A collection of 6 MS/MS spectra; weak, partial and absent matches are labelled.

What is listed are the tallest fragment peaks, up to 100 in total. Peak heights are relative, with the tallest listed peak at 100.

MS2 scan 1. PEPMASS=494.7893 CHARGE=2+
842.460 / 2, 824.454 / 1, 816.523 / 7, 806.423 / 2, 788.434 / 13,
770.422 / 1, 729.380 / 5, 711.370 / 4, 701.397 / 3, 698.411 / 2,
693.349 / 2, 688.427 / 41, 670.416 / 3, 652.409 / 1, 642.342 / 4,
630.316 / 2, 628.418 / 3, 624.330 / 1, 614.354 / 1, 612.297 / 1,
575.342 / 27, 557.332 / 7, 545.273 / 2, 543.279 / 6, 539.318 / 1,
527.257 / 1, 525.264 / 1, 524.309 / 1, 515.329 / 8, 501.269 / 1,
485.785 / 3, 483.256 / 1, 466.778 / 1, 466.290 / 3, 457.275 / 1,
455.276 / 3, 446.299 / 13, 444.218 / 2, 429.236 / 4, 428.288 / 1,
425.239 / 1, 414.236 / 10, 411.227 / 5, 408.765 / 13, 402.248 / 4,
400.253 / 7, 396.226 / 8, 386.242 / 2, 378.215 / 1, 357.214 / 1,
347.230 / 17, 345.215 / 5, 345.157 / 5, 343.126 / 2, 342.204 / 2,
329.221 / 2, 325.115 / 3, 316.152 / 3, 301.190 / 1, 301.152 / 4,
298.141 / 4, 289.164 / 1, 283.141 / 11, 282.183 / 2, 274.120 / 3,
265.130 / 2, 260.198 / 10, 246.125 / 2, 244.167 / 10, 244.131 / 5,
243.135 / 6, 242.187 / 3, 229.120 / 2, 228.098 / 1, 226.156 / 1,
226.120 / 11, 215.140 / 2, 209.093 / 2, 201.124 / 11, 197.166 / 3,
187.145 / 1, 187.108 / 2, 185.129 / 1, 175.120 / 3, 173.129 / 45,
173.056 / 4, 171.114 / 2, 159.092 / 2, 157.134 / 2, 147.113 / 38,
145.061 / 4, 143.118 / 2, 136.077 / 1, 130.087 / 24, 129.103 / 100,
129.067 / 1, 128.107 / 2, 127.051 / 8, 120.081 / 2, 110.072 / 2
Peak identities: 129.10 y1-H2O; 130.09 y1-NH3; 145.06 a2; 147.11 y1; 173.06 b2; 173.13 SL-CO internal; 187.11 VS internal; 201.12 SL internal; 215.14 y4-NH3²⁺; 229.12 EV internal; 242.19 y2-H2O; 243.14 LE internal; 244.13 DK internal; 260.20 y2; 283.14 b3-H2O; 298.14 EVS-H2O internal; 301.15 b3; 316.15 EVS internal; 329.22 y3-H2O; 342.20 LEV internal; 347.23 y3; 357.21 DKL internal; 386.24 a4; 396.23 b4-H2O; 400.25 y7-NH3²⁺; 408.77 y7²⁺; 414.24 b4; 428.29 y4-H2O; 429.24 LEVS internal; 446.30 y4; 457.28 y8-H2O²⁺; 485.79 p-H2O²⁺; 525.26 b5-H2O; 543.28 b5; 557.33 y5-H2O; 575.34 y5; 670.42 y6-H2O; 688.43 y6; 711.37 b7-H2O; 729.38 b7; 816.52 y7; 824.45 b8-H2O; 842.46 b8
ID: GDKLEVSLK, very strong, 99%
Precursor error: +4.0 ppm
Share of listed intensity explained: 74%
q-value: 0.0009

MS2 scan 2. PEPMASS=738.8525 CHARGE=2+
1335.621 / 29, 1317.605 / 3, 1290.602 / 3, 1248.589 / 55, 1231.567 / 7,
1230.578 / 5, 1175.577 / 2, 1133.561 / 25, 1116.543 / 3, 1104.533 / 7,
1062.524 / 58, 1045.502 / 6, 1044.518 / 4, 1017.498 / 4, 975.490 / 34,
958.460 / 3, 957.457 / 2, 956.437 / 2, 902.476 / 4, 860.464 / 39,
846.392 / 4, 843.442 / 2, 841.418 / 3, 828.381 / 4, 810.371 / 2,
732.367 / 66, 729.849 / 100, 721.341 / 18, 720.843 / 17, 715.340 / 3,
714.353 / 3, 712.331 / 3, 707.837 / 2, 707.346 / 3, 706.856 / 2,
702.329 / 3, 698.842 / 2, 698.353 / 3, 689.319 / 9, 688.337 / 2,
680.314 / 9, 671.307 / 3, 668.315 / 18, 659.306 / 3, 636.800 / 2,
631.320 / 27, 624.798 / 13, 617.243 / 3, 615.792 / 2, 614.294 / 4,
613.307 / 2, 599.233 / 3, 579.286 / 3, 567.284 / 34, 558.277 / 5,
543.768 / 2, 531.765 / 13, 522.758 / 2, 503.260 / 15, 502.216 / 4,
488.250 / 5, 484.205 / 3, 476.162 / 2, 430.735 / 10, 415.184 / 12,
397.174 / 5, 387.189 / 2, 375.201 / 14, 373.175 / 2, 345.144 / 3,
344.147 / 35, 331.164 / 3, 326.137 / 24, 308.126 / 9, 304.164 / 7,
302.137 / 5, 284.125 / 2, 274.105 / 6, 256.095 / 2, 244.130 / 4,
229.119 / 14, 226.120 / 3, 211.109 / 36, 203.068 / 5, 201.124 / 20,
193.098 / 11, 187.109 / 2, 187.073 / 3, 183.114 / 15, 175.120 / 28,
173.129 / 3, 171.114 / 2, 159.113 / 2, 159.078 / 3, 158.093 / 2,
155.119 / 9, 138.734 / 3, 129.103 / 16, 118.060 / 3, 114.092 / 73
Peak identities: 114.09 a1; 158.09 y1-NH3; 159.08 AS internal; 175.12 y1; 187.07 DA internal; 201.12 a2; 203.07 SD internal; 211.11 b2-H2O; 229.12 b2; 244.13 DK internal; 256.10 SDA-H2O internal; 274.11 SDA internal; 304.16 y2; 326.14 b3-H2O; 331.16 SDK internal; 344.15 b3; 373.18 b7²⁺; 375.20 y3; 387.19 a4; 397.17 b4-H2O; 415.18 b4; 430.74 y7²⁺; 484.21 b5-H2O; 488.25 y8²⁺; 502.22 b5; 503.26 y4; 522.76 y9-H2O²⁺; 531.77 y9²⁺; 558.28 y10-H2O²⁺; 567.28 y10²⁺; 599.23 b6-H2O; 613.31 y5-H2O; 614.29 y5-NH3; 615.79 y11-H2O²⁺; 617.24 b6; 624.80 y11²⁺; 631.32 y5; 659.31 y12-H2O²⁺; 668.32 y12²⁺; 714.35 y6-H2O; 715.34 y6-NH3; 729.85 p-H2O²⁺; 732.37 y6; 828.38 b8-H2O; 843.44 y7-NH3; 846.39 b8; 860.46 y7; 956.44 b9-H2O; 958.46 y8-NH3; 975.49 y8; 1044.52 y9-H2O; 1045.50 y9-NH3; 1062.52 y9; 1116.54 y10-NH3; 1133.56 y10; 1230.58 y11-H2O; 1231.57 y11-NH3; 1248.59 y11; 1317.61 y12-H2O; 1335.62 y12
ID: [Acetyl]-VSDASDKTQQAER, moderate, 80%; alternatively anything else, very weak, 20%

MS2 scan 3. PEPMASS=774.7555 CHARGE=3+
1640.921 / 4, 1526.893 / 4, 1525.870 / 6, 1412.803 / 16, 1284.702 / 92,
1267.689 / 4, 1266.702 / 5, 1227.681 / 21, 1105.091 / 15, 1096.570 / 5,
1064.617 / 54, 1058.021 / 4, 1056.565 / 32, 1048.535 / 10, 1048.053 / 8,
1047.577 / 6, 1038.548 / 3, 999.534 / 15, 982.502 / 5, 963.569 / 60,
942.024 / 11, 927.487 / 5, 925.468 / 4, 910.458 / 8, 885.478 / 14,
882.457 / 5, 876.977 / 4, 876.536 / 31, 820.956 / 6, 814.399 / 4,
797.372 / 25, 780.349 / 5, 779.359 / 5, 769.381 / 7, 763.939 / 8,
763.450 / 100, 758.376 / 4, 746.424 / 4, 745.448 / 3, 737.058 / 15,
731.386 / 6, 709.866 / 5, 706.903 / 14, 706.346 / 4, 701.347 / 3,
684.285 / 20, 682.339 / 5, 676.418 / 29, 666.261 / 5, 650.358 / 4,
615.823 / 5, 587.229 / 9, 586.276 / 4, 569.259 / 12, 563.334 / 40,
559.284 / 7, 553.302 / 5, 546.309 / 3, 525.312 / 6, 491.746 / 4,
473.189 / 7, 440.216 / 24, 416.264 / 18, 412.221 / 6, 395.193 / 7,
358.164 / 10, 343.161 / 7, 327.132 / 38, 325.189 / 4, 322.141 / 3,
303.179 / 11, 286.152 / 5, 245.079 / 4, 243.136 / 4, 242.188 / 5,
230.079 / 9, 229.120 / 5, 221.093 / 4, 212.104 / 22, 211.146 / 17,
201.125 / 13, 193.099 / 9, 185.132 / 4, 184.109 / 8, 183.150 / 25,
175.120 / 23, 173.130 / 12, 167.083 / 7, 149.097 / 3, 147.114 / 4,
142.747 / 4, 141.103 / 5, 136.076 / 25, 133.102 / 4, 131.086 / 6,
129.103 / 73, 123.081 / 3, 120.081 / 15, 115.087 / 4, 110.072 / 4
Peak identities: 120.08 immonium F; 136.08 immonium Y; 173.13 SL-CO internal; 175.12 y1; 183.15 a2; 184.11 PN-CO internal; 193.10 GY-CO internal; 201.13 SL internal; 211.15 b2; 212.10 PN internal; 221.09 GY internal; 229.12 DL internal; 230.08 ND internal; 242.19 LK internal; 243.14 LE internal; 245.08 ED internal; 286.15 y2-NH3; 303.18 y2; 322.14 GYT internal; 325.19 b3; 327.13 PND internal; 343.16 NDL internal; 358.16 DLE internal; 412.22 a4; 416.26 y3; 440.22 b4; 473.19 DLED internal; 546.31 y4-NH3; 553.30 b5; 563.33 y4; 569.26 PNDLE internal; 676.42 y5; 682.34 b6; 684.29 PNDLED internal; 706.90 y12²⁺; 737.06 y19³⁺; 746.42 y6-NH3; 763.45 y6; 769.38 a7; 779.36 b7-H2O; 780.35 b7-NH3; 797.37 b7; 820.96 y14²⁺; 876.54 y7; 882.46 a8; 885.48 y15²⁺; 910.46 b8; 942.02 y16²⁺; 963.57 y8; 999.53 y17²⁺; 1038.55 b9; 1048.05 y18-NH3²⁺; 1056.57 y18²⁺; 1064.62 y9; 1096.57 y19-NH3²⁺; 1105.09 y19²⁺; 1227.68 y10; 1266.70 y11-H2O; 1284.70 y11; 1412.80 y12; 1525.87 y13; 1640.92 y14
ID: LPNDLEDLKGYTSLSLFLQR, very strong, 99%
Precursor error: +7.7 ppm
Share of listed intensity explained: 80%
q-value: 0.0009

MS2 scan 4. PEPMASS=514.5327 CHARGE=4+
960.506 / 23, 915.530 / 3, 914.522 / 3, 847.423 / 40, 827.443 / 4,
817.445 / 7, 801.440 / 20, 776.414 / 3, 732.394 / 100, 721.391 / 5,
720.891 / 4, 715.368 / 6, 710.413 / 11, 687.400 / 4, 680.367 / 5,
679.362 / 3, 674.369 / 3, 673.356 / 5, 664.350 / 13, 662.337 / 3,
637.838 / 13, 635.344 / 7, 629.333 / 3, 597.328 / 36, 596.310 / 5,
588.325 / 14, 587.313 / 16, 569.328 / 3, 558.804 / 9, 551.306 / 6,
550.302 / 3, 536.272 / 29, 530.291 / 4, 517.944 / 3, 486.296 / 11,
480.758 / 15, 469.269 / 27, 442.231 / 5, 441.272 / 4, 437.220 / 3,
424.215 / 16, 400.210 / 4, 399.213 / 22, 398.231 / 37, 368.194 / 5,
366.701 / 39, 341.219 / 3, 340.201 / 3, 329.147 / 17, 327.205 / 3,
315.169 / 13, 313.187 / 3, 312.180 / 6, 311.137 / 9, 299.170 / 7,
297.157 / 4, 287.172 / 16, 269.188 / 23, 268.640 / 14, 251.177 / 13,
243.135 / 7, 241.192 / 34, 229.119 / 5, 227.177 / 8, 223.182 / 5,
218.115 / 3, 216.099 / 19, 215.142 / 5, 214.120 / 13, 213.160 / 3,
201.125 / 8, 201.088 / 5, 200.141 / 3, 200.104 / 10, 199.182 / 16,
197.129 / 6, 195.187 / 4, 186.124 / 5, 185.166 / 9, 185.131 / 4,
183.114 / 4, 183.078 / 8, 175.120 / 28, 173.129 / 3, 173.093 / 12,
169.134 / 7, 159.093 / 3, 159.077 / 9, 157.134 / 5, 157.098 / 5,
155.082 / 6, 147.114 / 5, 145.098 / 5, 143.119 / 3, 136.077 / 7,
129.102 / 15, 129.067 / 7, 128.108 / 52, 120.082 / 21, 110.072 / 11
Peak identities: 110.07 immonium H; 128.11 a1; 129.10 GV-CO internal; 145.10 AT-CO internal; 155.08 AT-H2O internal; 157.10 GV internal; 157.13 IA-CO internal; 159.08 TG internal; 169.13 PV-CO internal; 173.09 AT internal; 175.12 y1; 183.08 EA-H2O internal; 185.13 IA internal; 185.17 VI-CO internal; 197.13 PV internal; 200.10 AQ internal; 201.09 EA internal; 201.13 ID-CO internal; 213.16 VI internal; 214.12 GGV internal; 215.14 LE-CO internal; 216.10 TGG internal; 229.12 ID internal; 241.19 a2; 243.14 LE internal; 251.18 b2-H2O; 268.64 y4²⁺; 269.19 b2; 311.14 EAQ-H2O internal; 312.18 y2; 313.19 AQI internal; 315.17 TGGV internal; 327.21 GGVI internal; 329.15 EAQ internal; 366.70 y6²⁺; 398.23 b3; 399.21 y3; 424.22 y7²⁺; 441.27 a4; 442.23 LEAQ internal; 469.27 b4; 480.76 y8²⁺; 530.29 y9²⁺; 536.27 y4; 558.80 y10²⁺; 587.31 y11²⁺; 596.31 y17³⁺; 597.33 b5; 635.34 y5; 637.84 y12²⁺; 664.35 y13-H2O²⁺; 673.36 y13²⁺; 710.41 b6; 715.37 y6-NH3; 720.89 y14-H2O²⁺; 721.39 y14-NH3²⁺; 732.39 y6; 847.42 y7; 960.51 y8
ID: [Acetyl]-LLEAQIATGGVIDPVHSHR, strong, 90%
Precursor error: +5.3 ppm
Share of listed intensity explained: 78%
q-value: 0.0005

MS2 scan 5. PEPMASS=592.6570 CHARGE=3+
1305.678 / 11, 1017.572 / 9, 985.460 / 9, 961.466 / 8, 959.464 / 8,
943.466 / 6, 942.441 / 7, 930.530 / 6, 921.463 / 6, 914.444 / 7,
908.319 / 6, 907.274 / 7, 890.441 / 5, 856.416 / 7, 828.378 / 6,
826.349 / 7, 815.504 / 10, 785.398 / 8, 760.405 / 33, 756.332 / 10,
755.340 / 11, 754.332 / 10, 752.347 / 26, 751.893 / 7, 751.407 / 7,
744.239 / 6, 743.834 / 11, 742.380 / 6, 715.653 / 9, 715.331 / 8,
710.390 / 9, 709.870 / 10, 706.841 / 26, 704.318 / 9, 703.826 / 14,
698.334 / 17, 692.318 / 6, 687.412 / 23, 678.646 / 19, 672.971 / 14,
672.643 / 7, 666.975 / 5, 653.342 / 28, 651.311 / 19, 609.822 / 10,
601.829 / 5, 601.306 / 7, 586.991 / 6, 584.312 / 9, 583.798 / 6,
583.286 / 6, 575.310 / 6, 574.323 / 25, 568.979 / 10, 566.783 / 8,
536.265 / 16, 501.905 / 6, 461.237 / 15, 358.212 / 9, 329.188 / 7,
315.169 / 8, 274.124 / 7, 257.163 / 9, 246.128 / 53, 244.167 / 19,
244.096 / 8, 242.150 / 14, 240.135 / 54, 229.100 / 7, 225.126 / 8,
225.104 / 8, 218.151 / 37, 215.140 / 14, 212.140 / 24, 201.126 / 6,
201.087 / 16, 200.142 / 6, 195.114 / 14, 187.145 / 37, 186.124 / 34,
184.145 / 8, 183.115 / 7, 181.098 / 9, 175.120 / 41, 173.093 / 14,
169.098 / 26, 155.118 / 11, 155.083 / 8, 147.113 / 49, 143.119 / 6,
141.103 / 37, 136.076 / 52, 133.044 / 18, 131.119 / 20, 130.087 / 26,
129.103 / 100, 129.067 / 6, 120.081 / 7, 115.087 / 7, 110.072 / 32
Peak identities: 120.08 b2-H2O²⁺; 129.10 y1-H2O; 130.09 y1-NH3; 147.11 y1; 200.14 y2-H2O; 201.13 y2-NH3; 218.15 y2; 240.14 b2-NH3; 257.16 b2; 329.19 y3-H2O; 358.21 b3; 461.24 y4; 568.98 y15³⁺; 574.32 y5; 586.99 p-NH3³⁺; 601.31 y11-NH3²⁺; 601.83 b11²⁺; 609.82 y11²⁺; 653.34 y12²⁺; 687.41 y6; 709.87 y13²⁺; 742.38 b7-NH3; 751.41 y14-H2O²⁺; 751.89 y14-NH3²⁺; 760.41 y14²⁺; 815.50 y7; 930.53 y8; 943.47 b9-H2O; 961.47 b9; 1017.57 y9; 1305.68 y12
ID: AK[Carbamidomethyl]TLSSNSDKLLNEAK, moderate, 75%; alternatively [Carbamidomethyl]-AKTLSSNSDKLLNEAK, very weak, 15%
The doubt is over which residue is modified.

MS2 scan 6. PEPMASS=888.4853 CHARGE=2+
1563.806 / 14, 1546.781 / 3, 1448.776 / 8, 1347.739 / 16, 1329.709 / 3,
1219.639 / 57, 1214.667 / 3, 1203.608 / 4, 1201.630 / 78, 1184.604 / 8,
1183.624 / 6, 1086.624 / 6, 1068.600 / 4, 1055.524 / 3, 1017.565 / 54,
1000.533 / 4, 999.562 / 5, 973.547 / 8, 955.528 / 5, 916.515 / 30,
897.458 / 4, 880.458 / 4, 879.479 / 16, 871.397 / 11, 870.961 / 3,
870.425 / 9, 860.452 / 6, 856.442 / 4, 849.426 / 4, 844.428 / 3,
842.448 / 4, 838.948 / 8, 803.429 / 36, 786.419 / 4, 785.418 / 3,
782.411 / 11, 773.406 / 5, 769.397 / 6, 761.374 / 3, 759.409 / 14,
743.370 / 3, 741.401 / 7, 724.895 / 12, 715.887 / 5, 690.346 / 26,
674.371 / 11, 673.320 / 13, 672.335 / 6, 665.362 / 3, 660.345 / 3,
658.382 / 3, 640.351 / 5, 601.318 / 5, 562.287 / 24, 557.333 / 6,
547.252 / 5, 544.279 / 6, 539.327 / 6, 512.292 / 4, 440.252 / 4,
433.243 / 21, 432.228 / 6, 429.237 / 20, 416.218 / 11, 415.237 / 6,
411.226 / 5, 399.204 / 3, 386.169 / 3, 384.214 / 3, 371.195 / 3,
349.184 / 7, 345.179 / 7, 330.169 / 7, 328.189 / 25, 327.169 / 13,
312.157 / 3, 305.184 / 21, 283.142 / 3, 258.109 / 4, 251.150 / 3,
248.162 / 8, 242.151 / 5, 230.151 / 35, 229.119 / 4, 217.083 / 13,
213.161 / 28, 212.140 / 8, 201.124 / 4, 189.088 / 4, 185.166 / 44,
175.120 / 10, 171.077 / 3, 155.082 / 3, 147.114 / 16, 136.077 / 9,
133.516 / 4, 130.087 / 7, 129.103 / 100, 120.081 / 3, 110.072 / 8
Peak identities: 129.10 y1-H2O; 130.09 y1-NH3; 147.11 y1; 185.17 a2; 189.09 DT-CO internal; 201.12 LD-CO internal; 213.16 b2; 217.08 DT internal; 229.12 LD internal; 230.15 y2-H2O; 242.15 LQ internal; 248.16 y2; 258.11 QE internal; 305.18 y3; 312.16 LDT-H2O internal; 327.17 DTK-H2O internal; 328.19 b3; 330.17 LDT internal; 345.18 DTK internal; 371.20 LQE internal; 386.17 QEQ internal; 411.23 b4-H2O; 415.24 y4-H2O; 416.22 y4-NH3; 429.24 b4; 432.23 TKW[Oxidation] internal; 433.24 y4; 539.33 b5-H2O; 544.28 y5-H2O; 547.25 DTKW[Oxidation] internal; 557.33 b5; 562.29 y5; 601.32 y10-H2O²⁺; 665.36 y11-H2O²⁺; 672.34 y6-H2O; 673.32 y6-NH3; 674.37 y11²⁺; 690.35 y6; 715.89 y12-H2O²⁺; 724.90 y12²⁺; 741.40 b6-H2O; 759.41 b6; 773.41 y13-H2O²⁺; 782.41 y13²⁺; 785.42 y7-H2O; 803.43 y7; 838.95 y14²⁺; 842.45 b7-H2O; 860.45 b7; 879.48 p-H2O²⁺; 916.52 y8; 955.53 b8-H2O; 973.55 b8; 999.56 y9-H2O; 1000.53 y9-NH3; 1017.57 y9; 1086.62 b9; 1201.63 y10-H2O; 1219.64 y10; 1347.74 y11; 1448.78 y12; 1546.78 y13-NH3; 1563.81 y13
ID: VLDTKW[Oxidation]TLLQEQGTK, strong, 90%
Precursor error: +5.4 ppm
Share of listed intensity explained: 84%
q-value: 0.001

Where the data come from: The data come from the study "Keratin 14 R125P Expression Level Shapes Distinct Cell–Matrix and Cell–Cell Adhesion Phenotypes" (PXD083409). In terms of species, the sample is from Homo sapiens. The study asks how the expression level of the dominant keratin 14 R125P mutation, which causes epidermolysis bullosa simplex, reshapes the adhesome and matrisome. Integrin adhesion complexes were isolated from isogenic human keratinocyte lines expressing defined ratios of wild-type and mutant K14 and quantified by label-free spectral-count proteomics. Enzyme used for proteolysis: trypsin. MS/MS acquired on Q Exactive HF.